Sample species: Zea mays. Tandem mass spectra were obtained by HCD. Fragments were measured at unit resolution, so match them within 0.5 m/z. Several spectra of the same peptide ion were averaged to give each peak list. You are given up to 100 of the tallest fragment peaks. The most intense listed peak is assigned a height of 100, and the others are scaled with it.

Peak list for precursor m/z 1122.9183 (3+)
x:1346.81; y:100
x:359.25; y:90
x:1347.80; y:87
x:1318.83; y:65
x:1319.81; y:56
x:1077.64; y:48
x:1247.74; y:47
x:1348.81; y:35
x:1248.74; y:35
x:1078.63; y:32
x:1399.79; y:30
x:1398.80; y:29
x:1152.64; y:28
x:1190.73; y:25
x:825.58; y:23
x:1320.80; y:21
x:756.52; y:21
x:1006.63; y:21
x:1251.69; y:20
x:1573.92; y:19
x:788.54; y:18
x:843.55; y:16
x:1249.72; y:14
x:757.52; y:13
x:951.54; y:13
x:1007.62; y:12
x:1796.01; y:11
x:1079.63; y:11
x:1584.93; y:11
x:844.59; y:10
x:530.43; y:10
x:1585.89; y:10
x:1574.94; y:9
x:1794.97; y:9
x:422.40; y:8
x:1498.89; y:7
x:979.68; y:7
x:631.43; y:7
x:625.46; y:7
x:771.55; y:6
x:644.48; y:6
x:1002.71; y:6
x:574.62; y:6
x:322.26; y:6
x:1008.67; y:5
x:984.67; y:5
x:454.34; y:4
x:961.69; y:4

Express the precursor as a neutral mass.
With 1.00728 as the proton mass, (m/z − 1.00728) × 3 = 3365.733 Da.

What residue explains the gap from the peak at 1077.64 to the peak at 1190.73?
The difference is 113.09, which corresponds to leucine or isoleucine (L/I), residue mass 113.08.

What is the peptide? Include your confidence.
1) RC[Carbamidomethyl]LVQVSYAIGVPEPLSVFVNSYGTGTIPDK - 0.99

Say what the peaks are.
mz,ion
359.25,y3
788.54,y8
951.54,y9
1152.64,y11
1251.69,y12
1398.80,y13
1584.93,y15
1794.97,y17
756.52,b6
843.55,b7
422.40,b7 2+
1006.63,b8
1077.64,b9
1190.73,b10
1247.74,b11
1346.81,b12
1318.83,b24 2+
454.34,y4-H2O
771.55,y8-NH3
825.58,b7-H2O
530.43,b9-H2O 2+
757.52,b6 iso1
844.59,b7 iso1
1007.62,b8 iso1
1078.63,b9 iso1
1248.74,b11 iso1
1347.80,b12 iso1
1399.79,y13 iso1
1585.89,y15 iso1
1796.01,y17 iso1

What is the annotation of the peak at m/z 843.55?
The ion b7 accounts for m/z 843.55: the first 7 residues (RCLVQVS), charge 1+.

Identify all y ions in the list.
y3, y8, y9, y11, y12, y13, y15 and y17.